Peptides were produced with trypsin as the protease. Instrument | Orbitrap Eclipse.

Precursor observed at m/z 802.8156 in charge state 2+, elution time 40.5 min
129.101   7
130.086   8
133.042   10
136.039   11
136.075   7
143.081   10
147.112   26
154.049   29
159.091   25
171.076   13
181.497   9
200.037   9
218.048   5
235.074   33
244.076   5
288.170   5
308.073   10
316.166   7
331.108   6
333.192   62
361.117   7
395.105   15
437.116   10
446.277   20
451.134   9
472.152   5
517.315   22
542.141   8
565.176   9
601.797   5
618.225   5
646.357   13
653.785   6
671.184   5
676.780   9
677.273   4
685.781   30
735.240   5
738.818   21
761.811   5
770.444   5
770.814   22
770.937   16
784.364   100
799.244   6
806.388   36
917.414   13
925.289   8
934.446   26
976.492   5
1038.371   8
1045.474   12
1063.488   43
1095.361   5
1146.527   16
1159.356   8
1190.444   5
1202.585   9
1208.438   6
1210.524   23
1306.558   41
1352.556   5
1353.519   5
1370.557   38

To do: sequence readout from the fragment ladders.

A neutral mass of 1603.617 Da follows from the precursor at m/z 802.8156 with charge 2+.

y series, read from the C-terminus, beginning at water plus a proton (19.018):
y1 147.112: +128.094 = K
y2 333.192: +186.080 = W
y3 446.277: +113.085 = L/I
y4 517.315: +71.038 = A
y5 646.357: +129.042 = E
y6 806.388: +160.031 = C(+57.02)
y7 934.446: +128.058 = Q
y8 1063.488: +129.042 = E
y9 1210.524: +147.036 = M(+15.99)
y10 1370.557: +160.033 = C(+57.02)
Remainder from the last y ion to MH+: 234.07 = a gap that may be M(+15.99) + S (this step gives no order)

b series | from N-terminus | start H+ (1.007):
b2 235.074: +234.067 = a gap that may be M(+15.99) + S (this step gives no order)
b3 395.105: +160.031 = C(+57.02)
b4 542.141: +147.036 = M(+15.99)
b5 671.184: +129.043 = E
b6 799.244: +128.060 = Q
b(n) 1159.356: +360.112 = residues left unassigned
MH+ less water exceeds the last b ion by 427.26, corresponding to residues left unassigned

These singly charged ions give only part of the sequence: [234.067 Da]C[Carbamidomethyl]M[Oxidation]EQC[Carbamidomethyl]EALWK. Any L could be I.

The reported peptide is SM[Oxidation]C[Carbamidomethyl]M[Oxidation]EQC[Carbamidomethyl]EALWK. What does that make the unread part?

SM[Oxidation] weighs 234.067, for the gap of 234.067.
Total: 1603.614 Da calculated, 1603.617 Da from the precursor.

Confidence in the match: 99%
Identified fragments:
129.101: y1-H2O
130.086: y1-NH3
133.042: immonium C(cam)
147.112: y1
159.091: immonium W
171.076: b2-CH4SO
235.074: b2
308.073: internal M[Oxidation]C[Carbamidomethyl]
316.166: y2-NH3
331.108: b3-CH4SO
333.192: y2
361.117: internal C[Carbamidomethyl]EA
395.105: b3
437.116: internal C[Carbamidomethyl]M[Oxidation]E
446.277: y3
517.315: y4
542.141: b4
565.176: internal C[Carbamidomethyl]M[Oxidation]EQ
646.357: y5
653.785: y10-CH4SO++
671.184: b5
676.780: y10-H2O++
677.273: y10-NH3++
685.781: y10++
735.240: b6-CH4SO
770.814: precursor-CH4SO++
799.244: b6
806.388: y6
917.414: y7-NH3
934.446: y7
1045.474: y8-H2O
1063.488: y8
1095.361: b9-CH4SO
1146.527: y9-CH4SO
1159.356: b9
1208.438: b10-CH4SO
1210.524: y9
1306.558: y10-CH4SO
1352.556: y10-H2O
1353.519: y10-NH3
1370.557: y10